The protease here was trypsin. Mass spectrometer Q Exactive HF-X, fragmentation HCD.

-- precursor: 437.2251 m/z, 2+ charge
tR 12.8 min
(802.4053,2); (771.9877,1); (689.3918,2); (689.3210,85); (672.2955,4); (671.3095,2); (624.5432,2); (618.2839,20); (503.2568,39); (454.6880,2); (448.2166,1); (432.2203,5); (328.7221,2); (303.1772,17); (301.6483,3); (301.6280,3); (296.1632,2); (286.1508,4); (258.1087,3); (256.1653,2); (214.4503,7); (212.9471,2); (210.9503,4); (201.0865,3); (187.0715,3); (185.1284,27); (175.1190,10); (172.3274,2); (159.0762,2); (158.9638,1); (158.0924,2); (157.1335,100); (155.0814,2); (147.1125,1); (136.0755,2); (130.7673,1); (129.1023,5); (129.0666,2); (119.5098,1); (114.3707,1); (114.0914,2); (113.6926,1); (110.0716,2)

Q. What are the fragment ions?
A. 175.12 is y1 +R | 303.18 is y2 +Q | 432.22 is y3 +E | 503.26 is y4 +A | 618.28 is y5 +D | 689.32 is y6 +A | 802.41 is y7 +I | 185.13 is b2 +AI | 256.17 is b3 +A | 158.09 is y1-NH3 | 286.15 is y2-NH3 | 671.31 is y6-H2O | 672.30 is y6-NH3 | 157.13 is a2 | 159.08 is AD-CO internal | 187.07 is AD internal | 201.09 is AE internal | 258.11 is EQ internal

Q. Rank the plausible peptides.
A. AIADAEQR
Match confidence: almost certain

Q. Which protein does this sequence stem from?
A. Keratin, type II cytoskeletal 5 (KRT5, P13647, Homo sapiens), residues 413 to 420; it is shared, with other genes numbering 4.

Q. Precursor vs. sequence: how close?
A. The calculated m/z is 437.2249, so the error is +0.5 ppm.

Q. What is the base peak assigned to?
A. Assignment for m/z 157.1335: a2, i.e. the first 2 residues (AI), charge 1+, minus CO.